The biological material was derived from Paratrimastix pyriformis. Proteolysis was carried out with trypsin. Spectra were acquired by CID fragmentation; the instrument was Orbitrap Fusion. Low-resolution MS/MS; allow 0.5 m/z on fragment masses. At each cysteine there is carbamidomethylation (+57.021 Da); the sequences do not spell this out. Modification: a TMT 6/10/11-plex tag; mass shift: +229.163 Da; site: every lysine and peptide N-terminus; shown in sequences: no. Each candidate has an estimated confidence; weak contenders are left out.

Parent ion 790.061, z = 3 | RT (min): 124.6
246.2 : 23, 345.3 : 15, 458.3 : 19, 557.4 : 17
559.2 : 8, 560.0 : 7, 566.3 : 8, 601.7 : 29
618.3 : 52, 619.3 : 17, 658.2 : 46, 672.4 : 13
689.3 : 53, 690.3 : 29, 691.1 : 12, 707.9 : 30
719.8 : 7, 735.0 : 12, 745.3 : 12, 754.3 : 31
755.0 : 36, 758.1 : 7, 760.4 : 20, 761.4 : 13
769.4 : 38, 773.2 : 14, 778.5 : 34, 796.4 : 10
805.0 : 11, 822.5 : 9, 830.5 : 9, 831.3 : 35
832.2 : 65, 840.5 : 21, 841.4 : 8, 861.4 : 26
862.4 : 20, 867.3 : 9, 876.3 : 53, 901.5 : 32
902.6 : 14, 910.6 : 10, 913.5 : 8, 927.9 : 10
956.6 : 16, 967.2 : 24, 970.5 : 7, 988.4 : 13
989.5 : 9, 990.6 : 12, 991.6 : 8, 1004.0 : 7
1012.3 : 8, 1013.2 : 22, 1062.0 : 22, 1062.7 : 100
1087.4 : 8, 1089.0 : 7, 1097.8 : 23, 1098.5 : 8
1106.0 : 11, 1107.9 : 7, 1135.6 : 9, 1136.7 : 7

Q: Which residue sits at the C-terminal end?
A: R, that is, arginine.

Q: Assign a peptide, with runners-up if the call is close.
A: DLVDTGASFDQETAACLVAR
Certainty: secure
Alternatives: none close

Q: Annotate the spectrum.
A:
246.2 → y2
618.3 → y5
689.3 → y6
760.4 → y7
861.4 → y8
990.6 → y9
557.4 → b3
672.4 → b4
830.5 → b6
901.5 → b7
988.4 → b8
1135.6 → b9
754.3 → b12 2+
805.0 → b13 2+
876.3 → b15 2+
1062.0 → b18 2+
1097.8 → b19 2+
970.5 → b8-H2O
345.3 → y3 or b1
458.3 → y4 or b2
619.3 → y5 M+1
690.3 → y6 M+1
902.6 → b7 M+1
989.5 → b8 M+1
991.6 → y9 M+1
1136.7 → b9 M+1

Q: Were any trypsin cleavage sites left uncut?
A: No, none.

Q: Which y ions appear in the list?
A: y2, y5, y6, y7, y8 and y9.

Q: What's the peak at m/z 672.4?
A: Peak at m/z 672.4, assigned b4: the first 4 residues (DLVD), charge 1+.

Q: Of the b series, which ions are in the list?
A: b3, b4, b6, b7, b8, b9, b12, b13, b15, b18 and b19.